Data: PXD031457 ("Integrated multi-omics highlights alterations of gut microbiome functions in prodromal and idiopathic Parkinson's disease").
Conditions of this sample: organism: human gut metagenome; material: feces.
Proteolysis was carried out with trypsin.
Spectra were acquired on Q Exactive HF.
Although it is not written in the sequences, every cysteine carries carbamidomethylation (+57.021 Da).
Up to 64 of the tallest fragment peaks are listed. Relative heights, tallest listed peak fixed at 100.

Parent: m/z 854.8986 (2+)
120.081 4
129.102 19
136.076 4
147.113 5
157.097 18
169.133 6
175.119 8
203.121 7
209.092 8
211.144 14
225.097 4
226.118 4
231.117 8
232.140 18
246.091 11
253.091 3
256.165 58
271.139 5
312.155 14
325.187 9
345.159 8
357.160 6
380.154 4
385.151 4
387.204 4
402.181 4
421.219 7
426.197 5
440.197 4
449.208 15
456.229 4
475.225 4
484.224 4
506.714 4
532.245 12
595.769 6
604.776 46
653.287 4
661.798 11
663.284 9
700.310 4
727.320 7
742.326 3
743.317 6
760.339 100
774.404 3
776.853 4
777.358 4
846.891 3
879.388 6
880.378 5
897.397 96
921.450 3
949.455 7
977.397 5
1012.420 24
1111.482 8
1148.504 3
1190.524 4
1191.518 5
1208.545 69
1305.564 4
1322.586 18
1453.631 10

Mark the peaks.
175.119 [y1 +R] | 232.140 [y2 +G] | 475.225 [y5 +GGE] | 532.245 [y6 +G] | 663.284 [y7 +M] | 760.339 [y8 +P] | 897.397 [y9 +H] | 449.208 [y9(2+)] | 1012.420 [y10 +D] | 506.714 [y10(2+)] | 1111.482 [y11 +V] | 1208.545 [y12 +P] | 604.776 [y12(2+)] | 1322.586 [y13 +N] | 661.798 [y13(2+)] | 1453.631 [y14 +M] | 727.320 [y14(2+)] | 776.853 [y15(2+) +V] | 157.097 [b2 +GV] | 256.165 [b3 +V] | 387.204 [b4 +M] | 949.455 [b9] | 742.326 [y8-H2O] | 743.317 [y8-NH3] | 879.388 [y9-H2O] | 880.378 [y9-NH3] | 440.197 [y9-H2O(2+)] | 1190.524 [y12-H2O] | 1191.518 [y12-NH3] | 595.769 [y12-H2O(2+)] | 1305.564 [y13-NH3] | 653.287 [y13-NH3(2+)] | 484.224 [b5-NH3] | 129.102 [a2] | 203.121 [internal VM-CO] | 225.097 [internal DH-CO] | 231.117 [internal VM] | 246.091 [internal MN] | 253.091 [internal DH] | 312.155 [internal PVD] | 345.159 [internal VMN] | 426.197 [internal NPVD] | 777.358 [y15(2+)+i]

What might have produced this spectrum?
GVVMNPVDHPMGGGEGR (0.99)